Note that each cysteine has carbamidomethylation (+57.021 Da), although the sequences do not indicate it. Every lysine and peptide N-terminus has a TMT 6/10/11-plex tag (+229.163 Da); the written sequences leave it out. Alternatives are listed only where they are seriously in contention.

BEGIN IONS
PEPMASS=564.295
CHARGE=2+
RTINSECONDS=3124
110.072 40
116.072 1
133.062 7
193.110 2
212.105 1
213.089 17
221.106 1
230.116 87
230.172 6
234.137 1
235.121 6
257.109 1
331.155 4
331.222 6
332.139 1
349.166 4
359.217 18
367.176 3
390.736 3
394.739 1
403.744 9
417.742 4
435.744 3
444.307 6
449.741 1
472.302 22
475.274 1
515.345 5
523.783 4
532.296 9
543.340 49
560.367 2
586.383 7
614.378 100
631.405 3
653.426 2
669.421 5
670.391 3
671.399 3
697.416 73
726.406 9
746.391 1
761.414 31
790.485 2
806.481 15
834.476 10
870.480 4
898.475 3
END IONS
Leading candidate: ELAAM[Oxidation]HPN (0.99)
PTMs: oxidation on M5; Intensity explained: 86%; Bond coverage: 7 of 7; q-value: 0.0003; Observed mass: 1126.575 Da
Peak annotations:
133.062 y1
230.116 y2
367.176 y3
359.217 b1
472.302 b2
543.340 b3
614.378 b4
761.414 b5
898.475 b6
449.741 b6²⁺
212.105 y2-H2O
213.089 y2-NH3
349.166 y3-H2O
697.416 b5-CH4SO
834.476 b6-CH4SO
331.222 a1
444.307 a2
515.345 a3
586.383 a4
870.480 a6
532.296 parent-CH4SO²⁺
235.121 internal HP
110.072 imm(H)
230.172 cleaved tag

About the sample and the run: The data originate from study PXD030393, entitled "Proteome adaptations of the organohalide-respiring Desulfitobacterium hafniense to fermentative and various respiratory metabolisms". Sampled organism(s): Desulfitobacterium hafniense DCB-2. Sample details: strain: DCB-2; material: cells; extract: OFF-Gel peptide fraction; fraction: 04. Digested with trypsin. Instrument = Orbitrap Fusion Lumos; fragmentation = HCD.